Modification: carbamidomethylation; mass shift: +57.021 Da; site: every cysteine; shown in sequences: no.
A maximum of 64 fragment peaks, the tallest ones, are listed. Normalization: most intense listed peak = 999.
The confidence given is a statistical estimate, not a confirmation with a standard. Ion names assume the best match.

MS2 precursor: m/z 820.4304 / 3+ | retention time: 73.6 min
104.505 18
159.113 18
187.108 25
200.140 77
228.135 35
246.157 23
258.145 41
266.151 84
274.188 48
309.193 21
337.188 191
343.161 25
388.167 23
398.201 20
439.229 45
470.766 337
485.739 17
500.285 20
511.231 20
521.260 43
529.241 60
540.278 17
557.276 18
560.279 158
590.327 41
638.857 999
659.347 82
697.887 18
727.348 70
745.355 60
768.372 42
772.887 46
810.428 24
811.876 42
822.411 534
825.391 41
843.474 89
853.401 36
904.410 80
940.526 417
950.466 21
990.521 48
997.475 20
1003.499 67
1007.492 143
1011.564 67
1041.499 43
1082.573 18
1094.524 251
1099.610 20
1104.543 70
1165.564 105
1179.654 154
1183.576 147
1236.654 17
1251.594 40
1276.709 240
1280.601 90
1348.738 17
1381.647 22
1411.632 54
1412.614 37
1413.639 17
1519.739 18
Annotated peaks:
638.857 → y12 2+
940.526 → y8
470.766 → y8 2+
1094.524 → b12-H2O
1276.709 → y12
337.188 → AAPP internal
1179.654 → y11
1183.576 → b13
1165.564 → b13-H2O
843.474 → y7
266.151 → APP internal
727.348 → b8-H2O
1011.564 → y9
745.355 → b8
274.188 → y2
439.229 → PQAAA internal
1041.499 → b11
590.327 → y11 2+
258.145 → b3
187.108 → b2
500.285 → y4
398.201 → b5-H2O
159.113 → a2
Peptide call: SVATGPMTPQAAAPPAAPPVFPEVR
Chance of being right: 0.90
Lower-ranked matches: none close
Modified residues: none; Cleavages seen: 11 of 24; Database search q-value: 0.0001; Protein match: G protein-regulated inducer of neurite outgrowth 1 (Gprin1, A0A8I6AJM0); Taxon: Rattus norvegicus; Neutral mass: 2458.269 Da

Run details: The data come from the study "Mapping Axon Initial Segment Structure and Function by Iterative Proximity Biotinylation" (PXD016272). The biological material was derived from Rattus norvegicus. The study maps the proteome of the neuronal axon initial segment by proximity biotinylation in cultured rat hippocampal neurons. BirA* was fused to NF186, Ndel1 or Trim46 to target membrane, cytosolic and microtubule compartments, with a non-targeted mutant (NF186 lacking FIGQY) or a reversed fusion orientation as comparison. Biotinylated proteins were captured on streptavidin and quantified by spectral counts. Biotin-treated DIV14 neurons expressing BirA* fusions; streptavidin bead capture, on-bead reduction, alkylation and trypsin digestion, C18 ZipTip cleanup; nanoLC on 15-cm EasySpray C18, 90-min gradient, Q Exactive Plus data-dependent top-10 HCD, spectral counting. Sample conditions: strain: Sprague-Dawley; material: primary hippocampal neurons; extract: streptavidin pull-down of biotinylated proteins. Enzyme used for proteolysis: trypsin. Tandem mass spectra were obtained by HCD.